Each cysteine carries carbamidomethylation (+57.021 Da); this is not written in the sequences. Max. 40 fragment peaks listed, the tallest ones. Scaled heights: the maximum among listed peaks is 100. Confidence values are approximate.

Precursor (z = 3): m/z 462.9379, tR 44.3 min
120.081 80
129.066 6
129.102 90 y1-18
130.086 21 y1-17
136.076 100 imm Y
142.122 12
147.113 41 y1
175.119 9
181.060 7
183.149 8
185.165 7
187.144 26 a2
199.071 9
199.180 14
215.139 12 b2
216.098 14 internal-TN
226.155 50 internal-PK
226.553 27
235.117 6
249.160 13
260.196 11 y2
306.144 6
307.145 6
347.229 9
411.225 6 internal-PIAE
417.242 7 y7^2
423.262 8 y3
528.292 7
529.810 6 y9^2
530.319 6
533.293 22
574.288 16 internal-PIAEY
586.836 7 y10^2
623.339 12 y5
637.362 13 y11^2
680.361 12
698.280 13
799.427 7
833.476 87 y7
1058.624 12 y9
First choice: ITNPKPIAEYIK
Est. probability: 99%
Alternative assignments: none in contention
Mods: none
Molecular formula: C65H107N15O18
Monoisotopic mass: 1385.7919 Da
Mass error: +0.0 ppm
Matched intensity: 65%
Backbone bonds with an ion: 8 of 11
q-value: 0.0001
Protein match: 2-oxoacid:ferredoxin oxidoreductase, beta subunit (Ferpe_1200, H9UCP5)
Position in protein: 268-279
Taxon: Fervidobacterium pennivorans
Order not fixed by the main ion series: P4-K5, P6-I7, A8-E9

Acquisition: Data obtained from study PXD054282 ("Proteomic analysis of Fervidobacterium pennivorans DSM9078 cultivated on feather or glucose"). The sample was obtained from Fervidobacterium pennivorans DSM 9078. Sample details: strain: DSM 9078; genome: CP003260. Cleavage enzyme: trypsin. Spectrometer: Orbitrap Exploris 480.